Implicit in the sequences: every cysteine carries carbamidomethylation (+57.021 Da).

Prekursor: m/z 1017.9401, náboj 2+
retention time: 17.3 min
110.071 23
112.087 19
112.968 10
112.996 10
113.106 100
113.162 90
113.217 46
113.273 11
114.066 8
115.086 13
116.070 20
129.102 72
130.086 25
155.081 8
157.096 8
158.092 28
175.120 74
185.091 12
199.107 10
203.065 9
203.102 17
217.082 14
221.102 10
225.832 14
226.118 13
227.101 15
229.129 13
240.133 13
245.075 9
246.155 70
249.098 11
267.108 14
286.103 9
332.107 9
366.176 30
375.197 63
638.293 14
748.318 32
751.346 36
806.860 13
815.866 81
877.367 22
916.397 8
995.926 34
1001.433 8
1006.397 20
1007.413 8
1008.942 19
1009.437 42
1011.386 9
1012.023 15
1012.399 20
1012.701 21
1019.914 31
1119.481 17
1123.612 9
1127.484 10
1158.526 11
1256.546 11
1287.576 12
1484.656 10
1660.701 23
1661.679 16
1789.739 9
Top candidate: TTSDEPERIEESGNDEAR
Conf.: near certain
PTMs: none
Elemental formula: C79H127N25O38
Calculated monoisotopic mass: 2033.8774 Da
Backbone bonds with an ion: 11 of 17
Protein match: SWI/SNF complex subunit SMARCC2 (SMARCC2, Q8TAQ2)
Peptide ends: one end was not made by the enzyme
Peak assignments: 815.866 is y14(2+), 175.120 is y1, 246.155 is y2, 375.197 is y3, 1009.437 is prec-NH3(2+), 751.346 is y13(2+), 748.318 is y7, 158.092 is y1-NH3, 1660.701 is b15, 877.367 is y8, 1006.397 is y9, 1008.942 is prec-H2O(2+), 112.087 is Imm-R-NH3, 1119.481 is y10, 203.102 is b2, 227.101 is internal EP, 217.082 is internal ES, 638.293 is y11(2+), 806.860 is y14-H2O(2+), 229.129 is y2-NH3, 185.091 is b2-H2O, 1287.576 is b11, 1158.526 is b10, 199.107 is internal EP-CO, 1484.656 is y13-NH3, 1789.739 is b16, 203.065 is internal SD, 332.107 is internal SDE, 245.075 is internal DE, 916.397 is b8

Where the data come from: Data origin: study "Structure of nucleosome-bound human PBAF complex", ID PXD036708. The sample material stems from Homo sapiens. Structural study of the recombinant 13-subunit human PBAF chromatin remodeling complex bound to an in vitro acetylated nucleosome in the ADP-BeF3 state. Cross-linking mass spectrometry of the PBAF-nucleosome complex supported cryo-EM model building; the three runs are repeat injections of one cross-linked sample. Conditions of this sample: strain: Expi293F; material: purified recombinant PBAF complex bound to acetylated nucleosome; treatment: DSS cross-linking with ADP-BeF3. Proteins were subjected to digestion with trypsin. Instrument = Q Exactive; fragmentation = HCD.